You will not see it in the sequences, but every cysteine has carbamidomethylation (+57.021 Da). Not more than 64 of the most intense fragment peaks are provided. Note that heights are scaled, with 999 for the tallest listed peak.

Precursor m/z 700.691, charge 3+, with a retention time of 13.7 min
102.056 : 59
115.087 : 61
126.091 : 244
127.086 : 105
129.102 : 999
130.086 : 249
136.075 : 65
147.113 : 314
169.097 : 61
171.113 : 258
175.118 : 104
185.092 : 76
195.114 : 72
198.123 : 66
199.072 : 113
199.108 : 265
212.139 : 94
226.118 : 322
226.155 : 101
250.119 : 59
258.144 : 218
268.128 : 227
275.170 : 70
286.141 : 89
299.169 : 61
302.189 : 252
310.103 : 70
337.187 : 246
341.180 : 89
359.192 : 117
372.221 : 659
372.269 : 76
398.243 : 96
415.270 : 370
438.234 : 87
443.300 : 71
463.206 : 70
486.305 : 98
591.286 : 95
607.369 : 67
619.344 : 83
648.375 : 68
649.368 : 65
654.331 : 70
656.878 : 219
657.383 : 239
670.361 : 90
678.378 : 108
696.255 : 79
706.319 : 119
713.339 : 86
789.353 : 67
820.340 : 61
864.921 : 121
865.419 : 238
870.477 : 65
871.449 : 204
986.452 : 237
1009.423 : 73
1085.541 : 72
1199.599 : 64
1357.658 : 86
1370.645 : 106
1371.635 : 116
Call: KTEPSTVSATSAARPEDPQK, 0.90
Modifications: none; Elemental formula: C87H146N26O34; Calculated monoisotopic mass: 2099.0495 Da; Explained intensity: 43%; Bonds covered: 7 of 19; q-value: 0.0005; Organism: Phaeodactylum tricornutum; Precursor neutral mass: 2099.051 Da
Fragment annotation: 147.113 y1 +K, 275.170 y2 +Q, 372.221 y3 +P, 713.339 y6 +PED, 1199.599 y11, 1357.658 y13 +SA, 871.449 y17^2, 359.192 b3 +KTE, 864.921 b17^2, 129.102 y1-H2O, 130.086 y1-NH3, 258.144 y2-NH3, 212.139 b2-H2O, 341.180 b3-H2O, 438.234 b4-H2O, 268.128 internal PST-H2O, 286.141 internal PST, 102.056 E immonium, 865.419 b17^2+i

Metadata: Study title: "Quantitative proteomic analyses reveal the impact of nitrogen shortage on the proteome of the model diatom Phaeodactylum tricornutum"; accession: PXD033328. The analysed material came from Phaeodactylum tricornutum. Conditions of this sample: strain: Pt1 CCMP2561; material: cells; time: 7 days. Proteins were subjected to digestion with trypsin. Spectra from Q Exactive HF, fragmentation method HCD.